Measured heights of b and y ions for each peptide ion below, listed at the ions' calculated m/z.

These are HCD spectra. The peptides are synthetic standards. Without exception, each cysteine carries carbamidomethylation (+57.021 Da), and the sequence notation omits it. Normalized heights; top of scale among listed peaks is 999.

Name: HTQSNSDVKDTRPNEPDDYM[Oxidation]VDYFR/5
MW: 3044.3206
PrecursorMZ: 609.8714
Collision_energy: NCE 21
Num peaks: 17
175.119 15 y1
322.187 57 y2
350.177 49 y5 2+
423.694 116 y6 2+
485.251 199 y3
505.226 70 y7 2+
568.247 17 b5
570.599 32 b15 3+
600.278 612 y4
641.293 61 b17 3+
679.635 941 b18 3+
699.346 582 y5
733.989 999 b19 3+
770.306 49 b7
783.001 393 b20 3+
846.381 86 y6
1018.949 41 b18 2+

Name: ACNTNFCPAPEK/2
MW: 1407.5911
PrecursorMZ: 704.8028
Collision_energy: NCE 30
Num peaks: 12
147.113 196 y1
232.075 599 b2
373.208 999 y3
444.245 77 y4
447.166 66 b4
541.298 720 y5
701.329 391 y6
708.277 58 b6
848.397 370 y7
962.440 317 y8
1063.488 318 y9
1177.531 619 y10

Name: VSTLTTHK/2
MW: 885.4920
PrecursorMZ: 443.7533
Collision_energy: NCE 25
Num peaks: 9
147.113 209 y1
187.108 573 b2
350.703 499 y6 2+
385.219 168 y3
394.219 519 y7 2+
486.267 482 y4
599.351 340 y5
700.399 999 y6
787.431 725 y7

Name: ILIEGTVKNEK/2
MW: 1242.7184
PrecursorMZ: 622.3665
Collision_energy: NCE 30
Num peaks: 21
147.113 82 y1
227.175 999 b2
276.155 29 y2
340.259 125 b3
388.219 55 y7 2+
390.198 125 y3
452.740 133 y8 2+
469.302 43 b4
509.282 716 y9 2+
518.293 161 y4
565.824 414 y10 2+
617.362 87 y5
627.371 6 b6
718.409 68 y6
726.440 7 b7
775.431 588 y7
904.473 726 y8
968.578 21 b9
1017.557 832 y9
1097.620 26 b10
1130.642 83 y10

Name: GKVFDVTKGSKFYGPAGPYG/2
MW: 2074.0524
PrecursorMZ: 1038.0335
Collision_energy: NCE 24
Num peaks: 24
186.124 146 b2
285.192 161 b3
336.155 542 y3
393.177 448 y4
547.287 384 b5
561.267 664 y6
618.288 999 y7
646.356 372 b6
747.404 257 b7
781.352 344 y8
841.949 483 b16 2+
870.459 486 b17 2+
875.499 394 b8
928.420 139 y9
945.475 208 y18 2+
1000.517 679 b19 2+
1019.552 183 b10
1147.647 367 b11
1200.568 700 y12
1294.715 196 b12
1328.663 185 y13
1429.711 389 y14
1457.779 471 b13
1514.800 267 b14

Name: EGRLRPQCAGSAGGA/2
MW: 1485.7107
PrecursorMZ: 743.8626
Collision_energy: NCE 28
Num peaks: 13
147.076 35 y2
204.098 134 y3
275.135 65 y4
343.172 98 b3
419.188 74 y6
606.799 72 b11 2+
612.358 266 b5
642.317 61 b12 2+
670.828 130 b13 2+
679.341 999 y14 2+
699.339 227 b14 2+
875.368 315 y10
1144.553 63 y12

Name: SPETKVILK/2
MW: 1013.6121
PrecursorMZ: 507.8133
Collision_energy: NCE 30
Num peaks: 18
147.113 346 y1
185.092 242 b2
260.197 188 y2
314.135 98 b3
373.281 78 y3
378.219 9 b7 2+
415.182 49 b4
415.771 44 y7 2+
464.297 999 y8 2+
472.349 72 y4
543.277 58 b5
600.444 92 y5
642.346 136 b6
701.492 287 y6
755.430 217 b7
830.535 375 y7
868.514 138 b8
927.587 34 y8

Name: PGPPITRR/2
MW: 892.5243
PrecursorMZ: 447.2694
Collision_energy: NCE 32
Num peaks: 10
155.081 390 b2
175.119 999 y1
252.134 51 b3
321.706 112 y5 2+
370.232 906 y6 2+
398.743 589 y7 2+
642.405 232 y5
719.420 91 b7
739.457 54 y6
796.479 68 y7